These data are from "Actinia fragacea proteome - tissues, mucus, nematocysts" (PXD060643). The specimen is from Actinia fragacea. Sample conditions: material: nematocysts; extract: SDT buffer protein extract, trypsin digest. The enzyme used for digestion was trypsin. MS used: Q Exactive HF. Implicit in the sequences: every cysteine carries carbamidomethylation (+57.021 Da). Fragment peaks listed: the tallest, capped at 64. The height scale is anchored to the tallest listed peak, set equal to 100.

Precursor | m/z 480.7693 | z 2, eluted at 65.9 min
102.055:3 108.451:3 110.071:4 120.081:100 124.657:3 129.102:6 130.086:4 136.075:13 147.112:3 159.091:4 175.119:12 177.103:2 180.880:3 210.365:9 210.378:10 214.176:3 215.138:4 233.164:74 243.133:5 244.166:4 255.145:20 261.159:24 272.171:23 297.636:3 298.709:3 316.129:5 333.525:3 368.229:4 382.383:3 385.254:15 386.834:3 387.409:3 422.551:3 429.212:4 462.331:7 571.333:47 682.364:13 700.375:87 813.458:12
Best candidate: FLEWLPR (99%)
Modified residues: none | Formula: C48H69N11O10 | Calculated mass: 959.5229 Da | Cleavages seen: 6 of 6
Peak assignments: 120.081 = imm(F) | 700.375 = y5 | 233.164 = a2 | 571.333 = y4 | 261.159 = b2 | 272.171 = y2 | 255.145 = y2-NH3 | 385.254 = y3 | 682.364 = y5-H2O | 813.458 = y6 | 175.119 = y1 | 316.129 = internal-EW | 243.133 = internal-LE | 159.091 = imm(W) | 215.138 = internal-LE-CO | 429.212 = internal-LEW | 368.229 = y3-NH3 | 102.055 = imm(E)